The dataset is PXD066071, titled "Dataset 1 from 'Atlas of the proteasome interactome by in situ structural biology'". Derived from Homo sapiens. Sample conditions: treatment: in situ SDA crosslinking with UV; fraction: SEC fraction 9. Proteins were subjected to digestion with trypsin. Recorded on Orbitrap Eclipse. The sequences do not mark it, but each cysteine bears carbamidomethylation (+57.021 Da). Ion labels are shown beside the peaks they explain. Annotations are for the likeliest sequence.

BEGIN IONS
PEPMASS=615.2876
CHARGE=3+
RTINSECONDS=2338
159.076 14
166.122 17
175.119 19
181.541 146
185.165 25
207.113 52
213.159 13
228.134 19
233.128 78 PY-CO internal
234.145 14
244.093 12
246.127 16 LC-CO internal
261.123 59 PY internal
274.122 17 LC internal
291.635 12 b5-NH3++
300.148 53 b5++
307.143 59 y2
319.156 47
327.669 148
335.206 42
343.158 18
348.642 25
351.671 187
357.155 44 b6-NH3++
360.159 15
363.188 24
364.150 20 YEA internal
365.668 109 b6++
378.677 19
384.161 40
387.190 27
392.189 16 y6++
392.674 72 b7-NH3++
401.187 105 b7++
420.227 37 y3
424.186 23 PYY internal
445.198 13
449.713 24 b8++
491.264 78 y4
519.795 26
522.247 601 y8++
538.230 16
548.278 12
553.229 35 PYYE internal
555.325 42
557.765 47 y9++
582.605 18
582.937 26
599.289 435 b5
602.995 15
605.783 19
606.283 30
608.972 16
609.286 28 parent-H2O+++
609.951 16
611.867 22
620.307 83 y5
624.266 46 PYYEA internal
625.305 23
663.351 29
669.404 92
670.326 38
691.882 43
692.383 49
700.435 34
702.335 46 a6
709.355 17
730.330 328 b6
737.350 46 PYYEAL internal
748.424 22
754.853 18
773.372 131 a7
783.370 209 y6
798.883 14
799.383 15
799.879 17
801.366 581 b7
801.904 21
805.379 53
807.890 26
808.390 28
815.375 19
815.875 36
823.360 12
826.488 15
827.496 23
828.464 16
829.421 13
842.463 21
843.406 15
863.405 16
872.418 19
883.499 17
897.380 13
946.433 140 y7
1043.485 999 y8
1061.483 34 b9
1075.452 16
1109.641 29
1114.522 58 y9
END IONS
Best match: VRDNNMAPYYEALCK
How sure: almost certain, 99%
Elemental formula: C79H122N22O25S2
Matched intensity: 70%
Measured neutral mass: 1842.841 Da